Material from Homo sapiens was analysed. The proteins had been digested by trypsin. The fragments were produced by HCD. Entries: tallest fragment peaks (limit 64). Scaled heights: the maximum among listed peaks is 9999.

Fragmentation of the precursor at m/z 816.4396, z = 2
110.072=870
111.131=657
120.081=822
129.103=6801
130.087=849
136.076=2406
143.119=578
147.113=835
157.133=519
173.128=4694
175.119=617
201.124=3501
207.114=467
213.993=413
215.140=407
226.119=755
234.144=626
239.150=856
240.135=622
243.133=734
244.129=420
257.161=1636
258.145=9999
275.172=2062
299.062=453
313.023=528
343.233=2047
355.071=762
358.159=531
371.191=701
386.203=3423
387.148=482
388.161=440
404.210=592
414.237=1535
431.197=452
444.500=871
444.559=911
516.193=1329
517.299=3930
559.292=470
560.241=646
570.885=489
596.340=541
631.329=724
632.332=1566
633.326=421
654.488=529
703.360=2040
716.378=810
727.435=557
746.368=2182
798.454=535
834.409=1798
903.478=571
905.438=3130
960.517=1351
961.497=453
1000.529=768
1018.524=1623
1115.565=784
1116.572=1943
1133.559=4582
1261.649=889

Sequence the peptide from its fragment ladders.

Precursor neutral mass is 1630.865 Da (m/z 816.4396, charge state 2+).

y series, reading in from the C-terminus, initial value water plus a proton (19.018):
y1 147.113: +128.095 = K
y2 275.172: +128.059 = Q
y3 404.210: +129.038 = E
y4 517.299: +113.089 = L/I
y5 632.332: +115.033 = D
y6 703.360: +71.028 = A
y7 834.409: +131.049 = M
y8 905.438: +71.029 = A
y9 1018.524: +113.086 = L/I
y10 1133.559: +115.035 = D
y11 1261.649: +128.090 = K
Last y ion to MH+: 370.22 = a stretch of undetermined residues

We read the b series from the N-terminus, starting from a proton (1.007):
b2 201.124: +200.117 = a gap, perhaps L/I + S, or T + V
b3 258.145: +57.021 = G
b? 727.435: +469.290 = a stretch of undetermined residues
b? 1115.565: +388.130 = a stretch of undetermined residues

Joining the ladders at b 258.145 and y 1261.649: 113.09 = L/I

Result: (200.117 Da)GLKDLAMADLEQK, incomplete where a mass is shown. Read L as L or I.

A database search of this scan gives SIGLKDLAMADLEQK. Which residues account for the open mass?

SI weighs 200.116, for the gap of 200.117.
The whole peptide comes to 1630.860 Da, against 1630.865 measured.

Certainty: 0.99
Marked peaks: 147.113 = y1 | 275.172 = y2 | 404.210 = y3 | 517.299 = y4 | 632.332 = y5 | 703.360 = y6 | 834.409 = y7 | 905.438 = y8 | 1018.524 = y9 | 1133.559 = y10 | 1261.649 = y11 | 631.329 = y11++ | 716.378 = y13++ | 201.124 = b2 | 258.145 = b3 | 727.435 = b7 | 1115.565 = b11 | 129.103 = y1-H2O | 130.087 = y1-NH3 | 257.161 = y2-H2O | 386.203 = y3-H2O | 1000.529 = y9-H2O | 240.135 = b3-H2O | 596.340 = b6-H2O | 173.128 = a2 | 215.140 = internal LE-CO | 243.133 = internal LE | 244.129 = internal KD | 358.159 = internal DLE | 371.191 = internal LEQ | 414.237 = internal GLKD | 431.197 = internal DLAM